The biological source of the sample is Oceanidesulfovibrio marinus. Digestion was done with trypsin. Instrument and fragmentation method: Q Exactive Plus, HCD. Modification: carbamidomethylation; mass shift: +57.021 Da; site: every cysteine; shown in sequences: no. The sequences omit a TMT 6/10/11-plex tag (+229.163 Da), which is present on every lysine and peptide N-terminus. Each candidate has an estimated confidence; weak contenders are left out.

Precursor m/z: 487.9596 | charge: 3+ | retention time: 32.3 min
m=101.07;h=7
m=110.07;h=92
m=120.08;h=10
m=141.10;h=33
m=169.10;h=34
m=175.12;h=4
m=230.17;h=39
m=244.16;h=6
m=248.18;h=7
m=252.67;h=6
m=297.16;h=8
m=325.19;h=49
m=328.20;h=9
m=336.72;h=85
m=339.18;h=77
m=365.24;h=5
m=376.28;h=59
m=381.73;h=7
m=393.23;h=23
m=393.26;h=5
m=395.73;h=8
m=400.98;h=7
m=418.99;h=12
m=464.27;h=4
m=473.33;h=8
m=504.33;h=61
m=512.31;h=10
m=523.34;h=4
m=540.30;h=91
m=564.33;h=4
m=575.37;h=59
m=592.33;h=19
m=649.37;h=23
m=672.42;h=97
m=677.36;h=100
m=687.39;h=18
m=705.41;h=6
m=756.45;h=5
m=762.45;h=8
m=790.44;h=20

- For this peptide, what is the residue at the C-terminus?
  Residue: lysine (K).

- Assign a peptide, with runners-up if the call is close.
  YFHLPAQK
Estimated probability: 99%

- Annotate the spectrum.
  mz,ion
376.28,y1
504.33,y2
252.67,y2 2+
575.37,y3
672.42,y4
336.72,y4 2+
393.26,y5 2+
393.23,b1
540.30,b2
677.36,b3
339.18,b3 2+
790.44,b4
395.73,b4 2+
244.16,y2-NH3 2+
328.20,y4-NH3 2+
365.24,a1
512.31,a2
649.37,a3
762.45,a4
141.10,int PA-CO
169.10,int PA
297.16,int PAQ
101.07,immonium Q
110.07,immonium H
120.08,immonium F
230.17,intact tag

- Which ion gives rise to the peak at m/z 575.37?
  mz=575.37; ion=y3; description=the last 3 residues (AQK), charge 1+

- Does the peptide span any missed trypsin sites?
  Count: 0.

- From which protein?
  Glycosyltransferase (E8L03_13075, A0ABX6NGQ2), residues 388 to 395.